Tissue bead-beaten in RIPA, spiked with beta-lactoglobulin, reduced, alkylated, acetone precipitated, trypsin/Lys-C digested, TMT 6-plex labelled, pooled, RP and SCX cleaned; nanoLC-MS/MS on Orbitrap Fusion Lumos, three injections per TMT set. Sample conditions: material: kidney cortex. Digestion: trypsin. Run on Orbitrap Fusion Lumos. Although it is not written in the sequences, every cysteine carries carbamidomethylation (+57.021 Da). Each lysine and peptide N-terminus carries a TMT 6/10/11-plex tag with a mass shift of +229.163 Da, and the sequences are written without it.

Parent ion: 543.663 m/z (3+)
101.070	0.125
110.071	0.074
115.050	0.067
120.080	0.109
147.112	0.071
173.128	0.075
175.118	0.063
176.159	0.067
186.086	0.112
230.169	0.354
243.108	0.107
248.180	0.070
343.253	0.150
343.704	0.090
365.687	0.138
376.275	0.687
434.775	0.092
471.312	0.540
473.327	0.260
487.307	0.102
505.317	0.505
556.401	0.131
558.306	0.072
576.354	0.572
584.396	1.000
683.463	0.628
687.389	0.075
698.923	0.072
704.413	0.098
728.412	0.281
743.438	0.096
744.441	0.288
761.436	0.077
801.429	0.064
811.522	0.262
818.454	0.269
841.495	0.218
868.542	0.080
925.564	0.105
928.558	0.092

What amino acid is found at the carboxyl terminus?
That is lysine (K).

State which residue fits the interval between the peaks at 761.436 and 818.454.
They sit 57.018 apart, and that matches glycine (G) (residue mass 57.021).

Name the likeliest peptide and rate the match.
LQLVQGGQAEK (confidence 99%)

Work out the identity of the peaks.
y1+ 376.275
y2+ 505.317
y3+ 576.354
y4+ 704.413
y5+ 761.436
y6+ 818.454
b1+ 343.253
b2+ 471.312
b3+ 584.396
b4+ 683.463
b5+ 811.522
b6+ 868.542
b7+ 925.564
y2-H2O+ 487.307
y4-NH3+ 687.389
y4-H2O++ 343.704
y6-NH3+ 801.429
a3+ 556.401
int. GG 115.050
int. QG 186.086
int. QGG 243.108
Imm-Q 101.070
intact tag 230.169

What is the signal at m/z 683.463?
m/z 683.463 is identified as b4+, representing the first 4 residues (LQLV), charge 1+.

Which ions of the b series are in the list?
b1, b2, b3, b4, b5, b6 and b7.